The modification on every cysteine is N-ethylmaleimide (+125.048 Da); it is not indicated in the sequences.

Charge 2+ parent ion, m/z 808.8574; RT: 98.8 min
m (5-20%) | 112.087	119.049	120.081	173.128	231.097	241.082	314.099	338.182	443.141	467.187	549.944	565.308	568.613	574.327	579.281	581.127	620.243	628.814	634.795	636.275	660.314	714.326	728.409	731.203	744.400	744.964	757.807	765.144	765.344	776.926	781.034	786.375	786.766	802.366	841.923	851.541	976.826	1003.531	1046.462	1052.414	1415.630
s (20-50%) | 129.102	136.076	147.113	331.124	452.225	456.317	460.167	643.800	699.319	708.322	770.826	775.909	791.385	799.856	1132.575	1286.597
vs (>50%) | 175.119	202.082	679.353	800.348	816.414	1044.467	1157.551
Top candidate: SNEELCHNLNYR
How sure: high, 99%
Molecular formula: C67H101N21O24S
Precursor mass error: -2.9 ppm
Explained intensity: 59%
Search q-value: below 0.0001
Observed mass: 1615.700 Da
Order not fixed by the main ion series: none
Matched peaks: 175.119 = y1, 338.182 = y2, 452.225 = y3, 565.308 = y4, 679.353 = y5, 816.414 = y6, 1044.467 = y7, 1157.551 = y8, 579.281 = y8²⁺, 1286.597 = y9, 643.800 = y9²⁺, 1415.630 = y10, 708.322 = y10²⁺, 765.344 = y11²⁺, 202.082 = b2, 331.124 = b3, 460.167 = b4, 1052.414 = b8, 634.795 = y9-H2O²⁺, 699.319 = y10-H2O²⁺, 314.099 = b3-NH3, 443.141 = b4-NH3, 799.856 = precursor-H2O²⁺, 800.348 = precursor-NH3²⁺, 112.087 = immonium R-NH3, 136.076 = immonium Y

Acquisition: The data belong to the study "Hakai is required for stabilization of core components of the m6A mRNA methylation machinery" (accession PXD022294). organism=Drosophila melanogaster. Sample details: strain: S2R+; material: cells; genotype: control knockdown (lacZ dsRNA). The peptides come from proteins digested with trypsin. Run on Q Exactive Plus, fragmented with HCD.